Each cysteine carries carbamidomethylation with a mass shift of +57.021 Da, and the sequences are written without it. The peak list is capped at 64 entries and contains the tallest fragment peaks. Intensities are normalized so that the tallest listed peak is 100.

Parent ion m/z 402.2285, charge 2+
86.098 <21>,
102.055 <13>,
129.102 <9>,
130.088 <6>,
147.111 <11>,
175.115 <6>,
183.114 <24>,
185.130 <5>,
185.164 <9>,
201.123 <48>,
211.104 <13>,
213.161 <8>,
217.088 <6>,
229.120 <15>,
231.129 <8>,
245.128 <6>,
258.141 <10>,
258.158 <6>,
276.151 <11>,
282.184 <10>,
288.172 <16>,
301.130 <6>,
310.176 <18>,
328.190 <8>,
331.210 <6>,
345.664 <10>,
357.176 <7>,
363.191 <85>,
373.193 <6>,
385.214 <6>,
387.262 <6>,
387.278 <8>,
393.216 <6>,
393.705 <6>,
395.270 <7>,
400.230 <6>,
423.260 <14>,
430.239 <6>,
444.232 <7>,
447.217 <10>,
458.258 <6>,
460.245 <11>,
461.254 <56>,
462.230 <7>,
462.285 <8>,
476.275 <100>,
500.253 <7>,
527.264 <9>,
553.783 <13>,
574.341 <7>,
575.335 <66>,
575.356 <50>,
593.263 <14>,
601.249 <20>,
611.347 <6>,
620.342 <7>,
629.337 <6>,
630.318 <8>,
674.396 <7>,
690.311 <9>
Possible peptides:
* EVVLSEK 90%
Precursor error: -1.5 ppm
Share of listed intensity explained: 55%
Bonds covered: 6 of 6
Interpreted peaks:
86.098 <21> imm. L/I,
102.055 <13> a1,
129.102 <9> y1-H2O,
130.088 <6> y1-NH3,
147.111 <11> y1,
175.115 <6> unknown,
183.114 <24> unknown,
185.130 <5> unknown,
185.164 <9> int VL-CO,
201.123 <48> a2,
211.104 <13> b2-H2O,
213.161 <8> int VL,
217.088 <6> unknown,
229.120 <15> b2,
231.129 <8> unknown,
245.128 <6> unknown,
258.141 <10> y2-H2O,
258.158 <6> unknown,
276.151 <11> y2,
282.184 <10> unknown,
288.172 <16> y5++,
301.130 <6> unknown,
310.176 <18> b3-H2O,
328.190 <8> b3,
331.210 <6> unknown,
345.664 <10> unknown,
357.176 <7> unknown,
363.191 <85> y3,
373.193 <6> unknown,
385.214 <6> unknown,
387.262 <6> unknown,
387.278 <8> unknown,
393.216 <6> unknown,
393.705 <6> unknown,
395.270 <7> unknown,
400.230 <6> unknown,
423.260 <14> b4-H2O,
430.239 <6> unknown,
444.232 <7> unknown,
447.217 <10> unknown,
458.258 <6> y4-H2O,
460.245 <11> unknown,
461.254 <56> unknown,
462.230 <7> unknown,
462.285 <8> unknown,
476.275 <100> y4,
500.253 <7> unknown,
527.264 <9> unknown,
553.783 <13> unknown,
574.341 <7> unknown,
575.335 <66> y5,
575.356 <50> unknown,
593.263 <14> unknown,
601.249 <20> unknown,
611.347 <6> unknown,
620.342 <7> unknown,
629.337 <6> unknown,
630.318 <8> unknown,
674.396 <7> y6,
690.311 <9> unknown

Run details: Sample organism: Homo sapiens. The sample: strain: 201B7 induced pluripotent stem cell line (passage 32); material: cell lysate tryptic digest. The digest was prepared with trypsin. Which instrument? TripleTOF 5600.